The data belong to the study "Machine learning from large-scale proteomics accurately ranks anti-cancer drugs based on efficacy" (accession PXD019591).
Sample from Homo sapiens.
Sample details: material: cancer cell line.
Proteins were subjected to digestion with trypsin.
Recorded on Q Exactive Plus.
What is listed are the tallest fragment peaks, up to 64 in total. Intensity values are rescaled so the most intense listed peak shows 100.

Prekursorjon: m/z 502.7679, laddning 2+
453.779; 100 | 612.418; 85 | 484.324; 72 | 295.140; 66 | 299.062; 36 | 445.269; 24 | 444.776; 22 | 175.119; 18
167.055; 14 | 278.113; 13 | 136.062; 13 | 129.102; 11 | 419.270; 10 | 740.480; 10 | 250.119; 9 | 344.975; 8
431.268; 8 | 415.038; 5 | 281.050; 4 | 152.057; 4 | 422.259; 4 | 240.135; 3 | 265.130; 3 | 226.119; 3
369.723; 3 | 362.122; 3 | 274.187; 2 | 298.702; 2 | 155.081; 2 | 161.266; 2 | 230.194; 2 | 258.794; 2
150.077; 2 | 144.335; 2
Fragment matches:
y1	175.12
y2	274.19
y4	484.32
y5	612.42
y6	740.48
y7^2+	419.27
b3-H3PO4	295.14
prec-H3PO4^2+	453.78
int(PQ)	226.12
Candidate sequences:
1. S[Phospho]PQKPIVR 99%
Molecular formula: C41H74N13O14P; Precursor error: -0.3 ppm; Intensity explained: 65%; Bonds covered: 6 of 7; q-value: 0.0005; Protein match: Serine/threonine-protein kinase B-raf (BRAF, P15056); Species: Homo sapiens; Observed mass: 1003.521 Da; Order taken from the database: P5-I6